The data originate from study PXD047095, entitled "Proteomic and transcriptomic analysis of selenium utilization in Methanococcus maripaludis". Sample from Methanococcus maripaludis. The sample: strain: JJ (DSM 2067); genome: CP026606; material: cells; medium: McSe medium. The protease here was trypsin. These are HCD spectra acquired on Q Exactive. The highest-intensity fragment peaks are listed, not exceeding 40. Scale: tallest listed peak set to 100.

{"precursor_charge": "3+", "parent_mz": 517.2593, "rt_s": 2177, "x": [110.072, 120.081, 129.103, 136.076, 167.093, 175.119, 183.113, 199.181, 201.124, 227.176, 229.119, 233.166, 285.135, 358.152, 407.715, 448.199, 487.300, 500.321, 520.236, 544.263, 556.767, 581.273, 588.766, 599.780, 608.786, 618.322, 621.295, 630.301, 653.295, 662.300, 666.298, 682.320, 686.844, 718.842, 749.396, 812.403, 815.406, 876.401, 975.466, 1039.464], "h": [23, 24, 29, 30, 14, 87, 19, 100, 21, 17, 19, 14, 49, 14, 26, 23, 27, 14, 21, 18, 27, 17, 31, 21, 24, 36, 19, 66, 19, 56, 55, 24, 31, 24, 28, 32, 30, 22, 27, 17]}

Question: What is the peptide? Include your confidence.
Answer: IIFHYH[Carbamidomethyl]TGTM[Oxidation]TR
Assignment confidence: 0.90

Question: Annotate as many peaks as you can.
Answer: 110.07 -> imm. H | 120.08 -> imm. F | 136.08 -> imm. Y | 175.12 -> y1 | 199.18 -> a2 | 227.18 -> b2 | 285.14 -> internal FH | 358.15 -> internal YH[Carbamidomethyl] | 448.20 -> internal FHY | 520.24 -> y8++ | 556.77 -> y9-CH4SO++ | 581.27 -> y5 | 588.77 -> y9++ | 618.32 -> y6-CH4SO | 630.30 -> y10-CH4SO++ | 653.30 -> y10-H2O++ | 662.30 -> y10++ | 682.32 -> y6 | 686.84 -> y11-CH4SO++ | 718.84 -> y11++ | 812.40 -> y7-CH4SO | 876.40 -> y7 | 975.47 -> y8-CH4SO | 1039.46 -> y8